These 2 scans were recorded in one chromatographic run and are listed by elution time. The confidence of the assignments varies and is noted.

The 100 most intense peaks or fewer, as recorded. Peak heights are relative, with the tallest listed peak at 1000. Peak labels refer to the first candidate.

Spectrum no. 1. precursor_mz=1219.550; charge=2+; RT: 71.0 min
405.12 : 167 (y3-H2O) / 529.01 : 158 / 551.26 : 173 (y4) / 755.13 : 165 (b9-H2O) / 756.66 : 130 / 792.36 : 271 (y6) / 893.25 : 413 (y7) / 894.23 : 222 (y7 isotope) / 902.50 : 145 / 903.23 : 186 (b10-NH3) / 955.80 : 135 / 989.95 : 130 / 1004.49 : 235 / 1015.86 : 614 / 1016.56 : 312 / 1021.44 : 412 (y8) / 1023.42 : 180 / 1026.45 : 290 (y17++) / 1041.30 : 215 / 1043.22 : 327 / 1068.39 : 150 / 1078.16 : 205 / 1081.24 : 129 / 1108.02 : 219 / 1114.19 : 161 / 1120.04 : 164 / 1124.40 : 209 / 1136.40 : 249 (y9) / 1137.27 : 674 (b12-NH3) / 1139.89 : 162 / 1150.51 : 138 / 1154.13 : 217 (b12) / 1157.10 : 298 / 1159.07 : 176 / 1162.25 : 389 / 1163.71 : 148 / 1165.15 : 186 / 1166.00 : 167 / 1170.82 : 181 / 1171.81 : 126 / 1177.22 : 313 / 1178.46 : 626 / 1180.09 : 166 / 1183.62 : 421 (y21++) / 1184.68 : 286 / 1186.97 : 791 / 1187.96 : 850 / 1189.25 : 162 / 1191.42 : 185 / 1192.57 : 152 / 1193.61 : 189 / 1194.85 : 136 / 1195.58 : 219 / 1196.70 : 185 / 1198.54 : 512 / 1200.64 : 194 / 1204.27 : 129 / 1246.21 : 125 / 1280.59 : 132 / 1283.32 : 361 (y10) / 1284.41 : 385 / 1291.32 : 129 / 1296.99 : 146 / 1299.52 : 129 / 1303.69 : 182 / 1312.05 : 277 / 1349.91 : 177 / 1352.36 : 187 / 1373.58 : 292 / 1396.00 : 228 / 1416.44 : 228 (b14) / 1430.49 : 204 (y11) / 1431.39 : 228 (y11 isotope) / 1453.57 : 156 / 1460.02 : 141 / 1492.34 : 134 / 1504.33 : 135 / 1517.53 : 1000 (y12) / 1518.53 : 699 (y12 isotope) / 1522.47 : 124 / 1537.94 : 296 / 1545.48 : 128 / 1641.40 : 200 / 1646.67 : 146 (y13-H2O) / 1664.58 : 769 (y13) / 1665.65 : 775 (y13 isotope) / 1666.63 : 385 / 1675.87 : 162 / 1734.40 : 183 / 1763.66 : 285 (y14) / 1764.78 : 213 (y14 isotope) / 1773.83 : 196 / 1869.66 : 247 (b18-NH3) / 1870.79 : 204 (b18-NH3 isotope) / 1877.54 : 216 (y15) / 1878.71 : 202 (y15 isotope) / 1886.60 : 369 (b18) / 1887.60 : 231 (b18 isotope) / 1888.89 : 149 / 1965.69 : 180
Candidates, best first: {"AGAEGSSNVFSM[Oxidation]FDQTQIQEFK via the M+1 peak": "40%", "AGAEGSSNVFSM[Oxidation]FDQ[Deamidated]TQIQEFK": "35%", "AGAEGSSN[Deamidated]VFSM[Oxidation]FDQTQIQEFK": "5%", "another sequence or form": "20%"}

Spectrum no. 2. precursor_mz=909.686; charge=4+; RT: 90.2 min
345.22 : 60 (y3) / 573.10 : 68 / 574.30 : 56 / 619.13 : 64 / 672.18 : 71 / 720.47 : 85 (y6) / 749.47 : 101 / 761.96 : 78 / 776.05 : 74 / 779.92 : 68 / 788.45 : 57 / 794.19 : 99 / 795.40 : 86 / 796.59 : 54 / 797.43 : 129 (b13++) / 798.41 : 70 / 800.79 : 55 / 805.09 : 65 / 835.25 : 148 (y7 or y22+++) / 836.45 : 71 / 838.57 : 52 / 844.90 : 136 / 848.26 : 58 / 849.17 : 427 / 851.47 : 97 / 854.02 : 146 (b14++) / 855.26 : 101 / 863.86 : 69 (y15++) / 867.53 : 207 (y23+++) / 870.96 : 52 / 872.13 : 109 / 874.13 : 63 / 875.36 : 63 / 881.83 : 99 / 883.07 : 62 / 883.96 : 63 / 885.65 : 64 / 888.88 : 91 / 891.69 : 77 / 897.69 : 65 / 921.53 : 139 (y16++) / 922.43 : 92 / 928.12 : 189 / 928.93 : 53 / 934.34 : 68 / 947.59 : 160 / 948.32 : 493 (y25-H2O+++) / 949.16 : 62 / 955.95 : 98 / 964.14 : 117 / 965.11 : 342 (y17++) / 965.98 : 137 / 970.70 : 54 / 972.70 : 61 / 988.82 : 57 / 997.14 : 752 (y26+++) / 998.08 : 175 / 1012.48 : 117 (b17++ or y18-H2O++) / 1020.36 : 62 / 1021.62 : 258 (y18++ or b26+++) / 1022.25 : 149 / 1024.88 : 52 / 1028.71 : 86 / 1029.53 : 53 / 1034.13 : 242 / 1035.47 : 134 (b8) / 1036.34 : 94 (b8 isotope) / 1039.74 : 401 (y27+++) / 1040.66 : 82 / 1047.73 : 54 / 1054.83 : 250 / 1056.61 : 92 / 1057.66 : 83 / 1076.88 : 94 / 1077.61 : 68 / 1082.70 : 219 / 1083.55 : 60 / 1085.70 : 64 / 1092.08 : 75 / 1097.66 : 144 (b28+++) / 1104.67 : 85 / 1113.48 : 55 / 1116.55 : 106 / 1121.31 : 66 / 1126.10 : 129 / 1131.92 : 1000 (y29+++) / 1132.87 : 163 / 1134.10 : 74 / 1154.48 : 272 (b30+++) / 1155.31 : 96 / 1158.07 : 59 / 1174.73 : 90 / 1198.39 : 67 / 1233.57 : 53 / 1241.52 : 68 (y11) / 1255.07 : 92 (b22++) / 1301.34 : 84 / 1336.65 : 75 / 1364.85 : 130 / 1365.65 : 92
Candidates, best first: {"KIEFEQFLPMMQAISN[Deamidated]NKDQGGYEDFVEGLR via the M+1 peak": "70%", "KIEFEQFLPMMQAISN[Deamidated]N[Deamidated]KDQGGYEDFVEGLR": "5%", "another sequence or form": "25%"}

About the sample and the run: The protease used was trypsin. Fragmentation = CID. Expect fragment mass errors of up to 0.5 m/z.